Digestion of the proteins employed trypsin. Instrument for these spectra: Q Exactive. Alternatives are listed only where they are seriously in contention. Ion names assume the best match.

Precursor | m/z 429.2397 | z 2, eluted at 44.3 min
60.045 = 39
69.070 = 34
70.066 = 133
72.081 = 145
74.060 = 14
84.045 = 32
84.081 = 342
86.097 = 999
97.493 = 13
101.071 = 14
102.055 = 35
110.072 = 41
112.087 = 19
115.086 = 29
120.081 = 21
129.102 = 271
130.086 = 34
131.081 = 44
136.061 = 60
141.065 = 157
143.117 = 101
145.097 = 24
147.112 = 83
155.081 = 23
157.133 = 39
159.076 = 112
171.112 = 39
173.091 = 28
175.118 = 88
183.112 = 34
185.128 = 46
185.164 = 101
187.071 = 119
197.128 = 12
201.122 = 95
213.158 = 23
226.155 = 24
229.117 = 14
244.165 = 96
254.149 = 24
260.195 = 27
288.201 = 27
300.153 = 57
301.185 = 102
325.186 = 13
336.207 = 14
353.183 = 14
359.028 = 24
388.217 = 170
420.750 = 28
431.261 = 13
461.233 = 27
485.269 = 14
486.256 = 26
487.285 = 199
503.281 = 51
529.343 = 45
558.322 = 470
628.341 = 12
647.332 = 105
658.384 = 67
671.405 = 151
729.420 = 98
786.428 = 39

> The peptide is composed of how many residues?
The peptide has 9 residues.

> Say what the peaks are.
y1 +K = 147.112 | y2 +P = 244.165 | y3 +G = 301.185 | y4 +S = 388.217 | y5 +V = 487.285 | y6 +A = 558.322 | y7 +I = 671.405 | y7++ = 336.207 | y8 +D = 786.428 | b2 +AD = 187.071 | b3 +I = 300.153 | y1-H2O = 129.102 | y1-NH3 = 130.086 | y2-H2O = 226.155 | b4-H2O = 353.183 | a2 = 159.076 | internal-AV-CO = 143.117 | internal-GP = 155.081 | internal-IA-CO = 157.133 | internal-AV = 171.112 | internal-IA = 185.128 | internal-DI-CO = 201.122 | internal-DI = 229.117 | immonium S = 60.045 | immonium P = 70.066 | immonium V = 72.081 | immonium K-NH3 = 84.081 | immonium L/I = 86.097

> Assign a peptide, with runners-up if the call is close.
ADIAVSGPK [secure, 99%]

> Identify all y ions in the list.
y1, y2, y3, y4, y5, y6, y7 and y8.

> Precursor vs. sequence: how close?
Since the calculated m/z is 429.2400, the error works out to -0.7 ppm.